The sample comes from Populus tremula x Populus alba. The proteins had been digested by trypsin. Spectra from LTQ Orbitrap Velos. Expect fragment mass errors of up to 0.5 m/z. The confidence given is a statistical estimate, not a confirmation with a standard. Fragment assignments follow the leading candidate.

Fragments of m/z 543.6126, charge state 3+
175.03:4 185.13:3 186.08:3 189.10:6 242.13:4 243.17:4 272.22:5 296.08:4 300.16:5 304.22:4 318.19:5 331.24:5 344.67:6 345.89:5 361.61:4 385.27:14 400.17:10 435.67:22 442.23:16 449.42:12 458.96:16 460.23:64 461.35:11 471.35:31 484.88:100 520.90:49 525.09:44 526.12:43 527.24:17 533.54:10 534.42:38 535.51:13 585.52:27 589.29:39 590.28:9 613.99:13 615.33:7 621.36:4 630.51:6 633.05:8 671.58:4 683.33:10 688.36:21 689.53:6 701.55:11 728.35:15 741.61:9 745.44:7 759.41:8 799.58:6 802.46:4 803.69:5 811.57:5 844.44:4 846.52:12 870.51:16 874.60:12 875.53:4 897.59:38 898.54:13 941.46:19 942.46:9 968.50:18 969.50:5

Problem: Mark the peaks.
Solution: y1 = 175.03 | b3 = 272.22 | y2 = 304.22 | y6^2 = 344.67 | y3-H2O = 385.27 | b4 = 400.17 | b10^2 = 435.67 | y4-H2O or y9-H2O^2 = 442.23 | y4 = 460.23 | y4 13C = 461.35 | b11^2 = 471.35 | b12^2 = 520.90 | y11-H2O^2 = 534.42 | b13^2 = 585.52 | y5 = 589.29 | y5 13C = 590.28 | b14^2 = 613.99 | y6 = 688.36 | y6 13C = 689.53 | b8 = 728.35 | y7 = 759.41 | b10 = 870.51 | b11 = 941.46 | b11 13C = 942.46

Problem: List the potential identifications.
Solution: AAEQGSAIAAAVEGVER, 99%

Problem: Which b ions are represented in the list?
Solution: b3, b4, b8, b10, b11, b12, b13 and b14.

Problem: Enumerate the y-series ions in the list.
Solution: y1, y2, y4, y5, y6 and y7.